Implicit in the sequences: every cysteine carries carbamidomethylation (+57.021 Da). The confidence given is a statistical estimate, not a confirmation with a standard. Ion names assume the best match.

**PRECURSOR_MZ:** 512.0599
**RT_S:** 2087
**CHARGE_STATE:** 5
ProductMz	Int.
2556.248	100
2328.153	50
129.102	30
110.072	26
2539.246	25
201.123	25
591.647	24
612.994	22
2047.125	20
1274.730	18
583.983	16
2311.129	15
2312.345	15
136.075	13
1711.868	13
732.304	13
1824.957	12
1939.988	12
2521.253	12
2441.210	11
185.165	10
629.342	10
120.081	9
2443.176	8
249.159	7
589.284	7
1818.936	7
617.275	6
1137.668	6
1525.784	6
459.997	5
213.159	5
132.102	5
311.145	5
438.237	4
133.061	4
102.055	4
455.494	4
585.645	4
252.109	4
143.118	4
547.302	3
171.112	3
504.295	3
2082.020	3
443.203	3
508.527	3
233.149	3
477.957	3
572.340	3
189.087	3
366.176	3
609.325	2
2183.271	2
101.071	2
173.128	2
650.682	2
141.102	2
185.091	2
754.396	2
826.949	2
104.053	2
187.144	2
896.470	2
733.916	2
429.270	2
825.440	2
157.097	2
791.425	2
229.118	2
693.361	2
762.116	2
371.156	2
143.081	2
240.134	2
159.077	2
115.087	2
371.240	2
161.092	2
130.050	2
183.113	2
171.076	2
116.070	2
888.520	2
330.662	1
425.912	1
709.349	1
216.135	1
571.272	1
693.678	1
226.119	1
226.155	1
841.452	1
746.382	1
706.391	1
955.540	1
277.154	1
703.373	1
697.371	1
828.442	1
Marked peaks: Imm-E 102.06, Imm-H 110.07, Imm-F 120.08, y1 132.10, a2 201.12, b2 229.12, y2 233.15, b3 366.18, b8-17^2+ 443.20, a5 589.28, b5 617.28, y11-17^2+ 629.34, y12^2+ 706.39, b6 732.30, b19^3+ 746.38, y13-18^2+ 754.40, y10 1137.67, y11 1274.73, y15 1711.87, y16 1824.96, y17 1939.99, y20-17 2311.13, y20 2328.15, y21 2441.21, prec 2556.25
Top candidate: DLHNHDLGENHHLRVSFSKSTI
Reliability: 99%
Mods: none; Elemental formula: C110H170N36O35; Calculated mass: 2555.2629 Da; Precursor error: +0.1 ppm; Explained intensity: 50%; Backbone bonds with an ion: 12 of 21; Source protein: Polypyrimidine tract-binding protein 1 (PTBP1, P26599); Position in protein: 536-557; Taxon: Homo sapiens

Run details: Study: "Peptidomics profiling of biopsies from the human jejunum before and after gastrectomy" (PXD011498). In terms of species, the sample is from Homo sapiens. Conditions of this sample: material: jejunum biopsy tissue; extract: peptides, guanidine HCl homogenate, acetonitrile precipitation, HLB solid phase extraction, reduced and alkylated. The peptides were not produced by a protease digestion step. Run on Q Exactive.